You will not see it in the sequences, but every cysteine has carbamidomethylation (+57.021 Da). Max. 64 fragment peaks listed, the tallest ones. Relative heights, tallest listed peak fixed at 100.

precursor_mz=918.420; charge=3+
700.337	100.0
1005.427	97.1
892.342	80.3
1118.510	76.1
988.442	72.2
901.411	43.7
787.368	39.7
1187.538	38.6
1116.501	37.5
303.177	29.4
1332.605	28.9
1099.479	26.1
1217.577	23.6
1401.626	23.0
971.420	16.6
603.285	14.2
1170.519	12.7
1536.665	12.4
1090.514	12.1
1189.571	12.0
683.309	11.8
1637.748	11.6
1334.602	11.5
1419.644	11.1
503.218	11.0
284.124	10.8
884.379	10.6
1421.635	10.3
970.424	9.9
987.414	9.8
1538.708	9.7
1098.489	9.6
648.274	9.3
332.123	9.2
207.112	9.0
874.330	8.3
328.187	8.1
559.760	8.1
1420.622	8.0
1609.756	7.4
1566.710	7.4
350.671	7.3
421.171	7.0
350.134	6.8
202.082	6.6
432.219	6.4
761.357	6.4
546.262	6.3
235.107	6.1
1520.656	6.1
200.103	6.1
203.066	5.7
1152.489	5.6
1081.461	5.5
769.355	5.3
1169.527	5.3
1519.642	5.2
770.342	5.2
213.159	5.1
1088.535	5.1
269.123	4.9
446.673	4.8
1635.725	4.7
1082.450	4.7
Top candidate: EDSRDFDIIVDNFAQSNSPGNEQR
Estimated probability: 0.90
Molecular formula: C114H173N35O45
Calculated monoisotopic mass: 2752.2325 Da
Share of listed intensity explained: 55%
Cleavages seen: 11 of 23
Observed mass: 2752.238 Da
Order not shown by the fragments: E1-N12, Q23-R24
Assignments: 200.103 (internal-AQ) | 202.082 (internal-SN) | 203.066 (internal-DS) | 213.159 (internal-IV) | 269.123 (internal-PGN) | 303.177 (y2+) | 328.187 (internal-IVD) | 350.671 (y6++) | 432.219 (y3+) | 546.262 (y4+) | 603.285 (y5+) | 683.309 (y6-NH3+) | 700.337 (y6+) | 769.355 (y7-H2O+) | 770.342 (y7-NH3+) | 787.368 (y7+) | 884.379 (y8-NH3+) | 901.411 (y8+) | 970.424 (y9-H2O+) | 971.420 (y9-NH3+) | 988.442 (y9+) | 1098.489 (y10-H2O+) | 1099.479 (y10-NH3+) | 1116.501 (y10+) | 1169.527 (y11-H2O+) | 1170.519 (y11-NH3+) | 1187.538 (y11+) | 1334.602 (y12+) | 1401.626 (b12-H2O+) | 1419.644 (b12+) | 1538.708 (a13+) | 1566.710 (b13+) | 1609.756 (a14+) | 1637.748 (b14+)

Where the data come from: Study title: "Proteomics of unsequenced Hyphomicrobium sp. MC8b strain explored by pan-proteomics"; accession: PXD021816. The sample was sourced from Hyphomicrobium sp. MC8b. Experimental condition: strain: MC8b; material: cells; medium: mineral minimal medium; time: exponential phase; genome: PRJEB40967. Proteins were digested with trypsin. The instrument in this experiment was Q Exactive HF.